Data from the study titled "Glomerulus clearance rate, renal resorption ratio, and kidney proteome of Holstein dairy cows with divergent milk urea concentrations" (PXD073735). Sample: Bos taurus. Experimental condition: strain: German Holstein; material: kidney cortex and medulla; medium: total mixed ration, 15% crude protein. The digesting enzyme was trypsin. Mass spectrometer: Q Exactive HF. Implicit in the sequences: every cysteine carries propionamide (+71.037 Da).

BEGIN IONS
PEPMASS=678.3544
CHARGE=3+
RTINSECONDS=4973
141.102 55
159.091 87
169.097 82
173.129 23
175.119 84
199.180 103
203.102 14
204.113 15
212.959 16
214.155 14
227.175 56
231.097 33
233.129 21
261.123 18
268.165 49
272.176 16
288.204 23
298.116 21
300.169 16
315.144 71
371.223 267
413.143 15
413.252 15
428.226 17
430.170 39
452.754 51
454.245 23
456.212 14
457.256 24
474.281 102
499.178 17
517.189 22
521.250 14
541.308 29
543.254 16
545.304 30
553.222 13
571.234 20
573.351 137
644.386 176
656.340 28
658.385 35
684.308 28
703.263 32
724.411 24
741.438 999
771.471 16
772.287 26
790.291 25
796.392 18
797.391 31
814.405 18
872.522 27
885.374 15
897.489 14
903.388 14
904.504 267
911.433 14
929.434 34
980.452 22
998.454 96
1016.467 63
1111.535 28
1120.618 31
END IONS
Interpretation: IIWQDGTDSIYPAVWLR (confidence 99%)
Calculated monoisotopic mass: 2032.0418 Da
Matched intensity: 84%
Bond coverage: 14 of 16
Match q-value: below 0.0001
Protein: gamma-butyrobetaine dioxygenase (BBOX1, F1N4U6)
Protein positions: 19-35
Protein's organism: Bos taurus
Peak annotations:
141.10 int(PA-CO)
159.09 imm(W)
169.10 int(PA)
175.12 y(1)+
199.18 a(2)+
227.18 b(2)+
233.13 int(YP-CO)
261.12 int(YP)
268.17 int(PAV)
272.18 int(IW-CO)
288.20 y(2)+
300.17 int(IW)
315.14 int(WQ)
371.22 y(6)++
413.25 b(3)+
428.23 int(IWQ)
430.17 int(WQD)
452.75 y(7)++
454.25 int(PAVW)
457.26 y(3)-NH3+
474.28 y(3)+
541.31 b(4)+
543.25 int(IWQD)
573.35 y(4)+
644.39 y(5)+
656.34 b(5)+
724.41 y(6)-NH3+
741.44 y(6)+
796.39 b(7)-H2O+
814.41 b(7)+
904.50 y(7)+
929.43 b(8)+
998.45 b(9)-H2O+
1016.47 b(9)+
1111.54 b(10)-H2O+